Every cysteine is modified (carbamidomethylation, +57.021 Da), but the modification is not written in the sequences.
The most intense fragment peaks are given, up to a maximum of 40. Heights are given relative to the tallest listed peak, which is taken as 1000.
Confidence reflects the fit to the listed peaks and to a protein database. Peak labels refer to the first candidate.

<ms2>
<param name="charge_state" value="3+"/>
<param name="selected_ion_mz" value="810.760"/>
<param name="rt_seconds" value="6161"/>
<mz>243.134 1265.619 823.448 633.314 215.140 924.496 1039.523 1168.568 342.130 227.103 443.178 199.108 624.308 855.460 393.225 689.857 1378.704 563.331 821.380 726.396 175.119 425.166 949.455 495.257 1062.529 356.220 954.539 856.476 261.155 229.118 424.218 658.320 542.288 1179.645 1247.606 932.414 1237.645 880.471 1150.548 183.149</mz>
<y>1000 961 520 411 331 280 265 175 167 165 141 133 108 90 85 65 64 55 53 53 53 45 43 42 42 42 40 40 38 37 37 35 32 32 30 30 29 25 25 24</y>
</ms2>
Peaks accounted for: b2 (229.118) | y2 (261.155) | y3 (424.218) | y4 (495.257) | b11++ (542.288) | y5 (658.320) | y6 (821.380) | b9 (855.460) | y7-NH3 (932.414) | y7 (949.455) | b10 (954.539) | y8 (1062.529) | b13-H2O (1237.645)
Proposed peptide: LDAKPTASAVEATLIQYYAYNK
Probability: 90%
Mods: none | Elemental formula: C111H172N26O35 | Monoisotopic mass: 2429.2478 Da | Protein match: Uncharacterized protein (101742613, A0A8R2AQY0) | Species: Bombyx mori
Further peaks fit a co-eluting peptide: IEIPEDTPYGIFAR, charge 2, m/z 810.92; its peaks: y1 (175.119) | b2 (243.134) | b3 (356.220) | y3 (393.225) | y5 (563.331) | y6 (726.396) | y7 (823.448) | y8 (924.496) | y9 (1039.523) | y10 (1168.568) | y11 (1265.619) | y12 (1378.704)

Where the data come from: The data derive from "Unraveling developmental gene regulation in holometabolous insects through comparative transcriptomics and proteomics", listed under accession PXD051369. The biological material was derived from Bombyx mori. Sample conditions: material: whole animal; time: pupa, day 3 post-pupation; stage: pupa. Cleaved with trypsin. Instrument and fragmentation method: Orbitrap Exploris 480, HCD.